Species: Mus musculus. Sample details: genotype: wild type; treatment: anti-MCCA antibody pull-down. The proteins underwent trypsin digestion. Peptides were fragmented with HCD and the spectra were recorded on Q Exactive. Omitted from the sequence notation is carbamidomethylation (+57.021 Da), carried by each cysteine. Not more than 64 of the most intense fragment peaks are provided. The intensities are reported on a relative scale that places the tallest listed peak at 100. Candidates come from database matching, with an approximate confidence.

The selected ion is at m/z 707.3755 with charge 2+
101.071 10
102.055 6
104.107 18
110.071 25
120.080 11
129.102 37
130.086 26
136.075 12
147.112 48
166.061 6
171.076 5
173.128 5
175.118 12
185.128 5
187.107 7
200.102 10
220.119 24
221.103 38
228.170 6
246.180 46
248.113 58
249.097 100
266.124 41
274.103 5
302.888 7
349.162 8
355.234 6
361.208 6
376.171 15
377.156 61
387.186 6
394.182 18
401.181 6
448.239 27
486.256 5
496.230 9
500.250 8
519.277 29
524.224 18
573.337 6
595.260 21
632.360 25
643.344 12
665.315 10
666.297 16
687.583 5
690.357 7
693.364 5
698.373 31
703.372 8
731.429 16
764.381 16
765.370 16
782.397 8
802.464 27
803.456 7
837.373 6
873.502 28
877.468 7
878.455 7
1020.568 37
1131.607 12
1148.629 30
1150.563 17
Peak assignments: 147.112 y1 | 246.180 y2 | 361.208 y3 | 448.239 y4 | 519.277 y5 | 632.360 y6 | 731.429 y7 | 802.464 y8 | 873.502 y9 | 1020.568 y10 | 1148.629 y11 | 643.344 y12^2 | 266.124 b2 | 394.182 b3 | 782.397 b7 | 129.102 y1-18 | 130.086 y1-17 | 228.170 y2-18 | 1131.607 y11-17 | 248.113 b2-18 | 249.097 b2-17 | 376.171 b3-18 | 377.156 b3-17 | 524.224 b4-17 | 595.260 b5-17 | 665.315 b6-18 | 666.297 b6-17 | 764.381 b7-18 | 765.370 b7-17 | 877.468 b8-18 | 878.455 b8-17 | 1150.563 b11-18 | 101.071 a1 | 698.373 precursor-18^2 | 185.128 LA internal | 274.103 ASD internal | 355.234 AAVL internal | 387.186 LASD internal | 110.071 H immonium | 120.080 F immonium
Interpretation: QHQFAAVLASDVK, probability 99%
Elemental formula: C63H100N18O19
Monoisotopic mass: 1412.7412 Da
Precursor mass error: -3.4 ppm
Cleavages seen: 12 of 12
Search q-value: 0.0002
From protein: Nebulette (Nebl, B7ZCI2)
Location: 256-268
Measured neutral mass: 1412.736 Da
Residues whose order the peaks leave open: none